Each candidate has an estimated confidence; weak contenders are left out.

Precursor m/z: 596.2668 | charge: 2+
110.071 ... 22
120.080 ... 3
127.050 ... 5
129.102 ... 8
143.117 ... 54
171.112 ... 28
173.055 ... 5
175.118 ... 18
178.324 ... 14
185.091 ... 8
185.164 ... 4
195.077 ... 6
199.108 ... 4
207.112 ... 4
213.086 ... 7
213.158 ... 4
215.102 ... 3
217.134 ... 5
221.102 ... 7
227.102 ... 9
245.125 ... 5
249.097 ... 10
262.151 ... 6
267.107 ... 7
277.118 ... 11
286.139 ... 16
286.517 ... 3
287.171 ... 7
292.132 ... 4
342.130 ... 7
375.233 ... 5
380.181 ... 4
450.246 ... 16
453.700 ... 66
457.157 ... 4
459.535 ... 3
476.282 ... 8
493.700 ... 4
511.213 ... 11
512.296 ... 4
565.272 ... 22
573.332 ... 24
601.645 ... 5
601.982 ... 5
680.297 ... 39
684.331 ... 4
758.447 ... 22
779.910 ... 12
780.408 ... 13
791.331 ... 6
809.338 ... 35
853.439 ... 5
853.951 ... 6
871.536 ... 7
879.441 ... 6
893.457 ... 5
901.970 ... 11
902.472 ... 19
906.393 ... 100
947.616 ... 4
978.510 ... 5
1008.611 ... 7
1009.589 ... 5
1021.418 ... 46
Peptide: AVDPEDDFQR (0.99)
Monoisotopic mass: 1190.5204 Da; Precursor error: -1.1 ppm; Protein match: Probable rRNA-processing protein EBP2 (EBNA1BP2, Q99848); Location: 95-104; Organism: Homo sapiens; Stretches of unproven order: A1-V2, F8-Q9
Explained peaks:
| m/z | ion |
|---|---|
| 175.118 | y1 +R |
| 450.246 | y3 +FQ |
| 565.272 | y4 +D |
| 680.297 | y5 +D |
| 809.338 | y6 +E |
| 906.393 | y7 +P |
| 453.700 | y7++ |
| 1021.418 | y8 +D |
| 511.213 | y8++ |
| 171.112 | b2 +AV |
| 286.139 | b3 +D |
| 791.331 | y6-H2O |
| 143.117 | a2 |
| 185.091 | internal-DP-CO |
| 199.108 | internal-PE-CO |
| 213.086 | internal-DP |
| 215.102 | internal-VD |
| 227.102 | internal-PE |
| 342.130 | internal-DPE |
| 457.157 | internal-DPED |
| 120.080 | immonium F |

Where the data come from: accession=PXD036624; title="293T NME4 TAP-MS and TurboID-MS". Organism(s): Homo sapiens. Experimental condition: strain: HEK293T; material: cells; treatment: bait: NME4. Digested with trypsin. Instrument: Q Exactive HF, HCD.